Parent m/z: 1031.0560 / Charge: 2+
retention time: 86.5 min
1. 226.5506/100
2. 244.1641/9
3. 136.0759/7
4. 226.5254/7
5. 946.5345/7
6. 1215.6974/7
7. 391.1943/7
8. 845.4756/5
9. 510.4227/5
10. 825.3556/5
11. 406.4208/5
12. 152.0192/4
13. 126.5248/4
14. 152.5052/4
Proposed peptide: YLNPNLMAVVTGSSTAVVPK, 0.90
Error: -0.1 ppm
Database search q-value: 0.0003
Protein: ER membrane protein complex subunit 1 (FOMPIDRAFT_1163474, S8E5L5)
Position in protein: 736-755
Measured neutral mass: 2060.097 Da
Peak annotations:
* 136.0759 = immonium Y
* 244.1641 = y2
* 391.1943 = b3
* 845.4756 = y9
* 946.5345 = y10
* 1215.6974 = y13

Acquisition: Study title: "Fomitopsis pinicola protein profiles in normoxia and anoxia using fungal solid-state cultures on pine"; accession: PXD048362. The sample under study is from Fomitopsis pinicola. Digestion protease: trypsin. Spectra were acquired on Orbitrap Exploris 480.